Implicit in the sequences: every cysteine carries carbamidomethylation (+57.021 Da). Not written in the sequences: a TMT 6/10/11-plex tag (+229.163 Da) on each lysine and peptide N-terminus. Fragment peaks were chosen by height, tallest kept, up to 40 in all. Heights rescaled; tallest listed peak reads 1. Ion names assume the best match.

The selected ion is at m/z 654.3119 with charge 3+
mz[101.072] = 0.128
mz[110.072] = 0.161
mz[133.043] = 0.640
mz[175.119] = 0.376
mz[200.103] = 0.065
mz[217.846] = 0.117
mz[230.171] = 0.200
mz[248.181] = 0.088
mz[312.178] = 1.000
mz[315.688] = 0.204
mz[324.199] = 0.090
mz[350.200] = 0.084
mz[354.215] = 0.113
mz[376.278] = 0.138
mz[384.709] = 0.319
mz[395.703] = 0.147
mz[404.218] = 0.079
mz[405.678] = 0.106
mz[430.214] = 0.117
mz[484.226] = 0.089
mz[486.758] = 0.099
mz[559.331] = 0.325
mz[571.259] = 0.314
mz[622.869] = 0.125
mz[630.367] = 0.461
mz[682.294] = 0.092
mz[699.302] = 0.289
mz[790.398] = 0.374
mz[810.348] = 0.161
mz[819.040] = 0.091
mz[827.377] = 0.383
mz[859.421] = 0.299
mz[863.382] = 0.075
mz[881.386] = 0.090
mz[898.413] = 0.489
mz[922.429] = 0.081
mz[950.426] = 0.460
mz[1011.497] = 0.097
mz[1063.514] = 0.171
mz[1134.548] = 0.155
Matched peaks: 175.119 = y1 +R, 312.178 = y2 +H, 484.226 = y4 +GD, 571.259 = y5 +S, 827.377 = y7 +QQ, 898.413 = y8 +A, 1011.497 = y9 +L, 559.331 = b3 +ISE, 630.367 = b4 +A, 790.398 = b5 +C, 950.426 = b6 +C, 1063.514 = b7 +L, 1134.548 = b8 +A, 682.294 = y6-17, 810.348 = y7-17, 405.678 = y7-17^2+, 881.386 = y8-17, 922.429 = a6, 200.103 = AQ internal, 101.072 = immonium Q, 110.072 = immonium H, 133.043 = immonium C(cam), 230.171 = intact tag
Putative peptide: ISEACCLAQQSGDHR
Estimated confidence: almost certain, 99%
Close rivals: none in contention
Modifications: only the fixed ones | Chemical formula: C75[13C]4H130N25[15N]O28S2 | Explained intensity: 72% | Protein: Nuclear pore complex protein Nup98-Nup96 (Nup98, P49793) | Residues: 1342-1356 | Species: Rattus norvegicus | Measured neutral mass: 1959.914 Da | Residues the ladder does not order: I1-E3, G12-D13

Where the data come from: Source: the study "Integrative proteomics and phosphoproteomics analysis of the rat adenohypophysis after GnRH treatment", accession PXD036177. Sample: Rattus norvegicus. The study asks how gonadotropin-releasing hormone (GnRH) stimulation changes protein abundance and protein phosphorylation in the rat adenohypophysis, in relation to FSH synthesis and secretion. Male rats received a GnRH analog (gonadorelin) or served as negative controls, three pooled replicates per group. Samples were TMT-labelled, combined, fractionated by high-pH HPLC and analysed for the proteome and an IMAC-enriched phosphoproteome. Sample conditions: material: adenohypophysis; multiplexed conditions: negative control and GnRH (gonadorelin) treated. Peptides were generated by digestion with trypsin. Data were collected with HCD fragmentation on Q Exactive HF.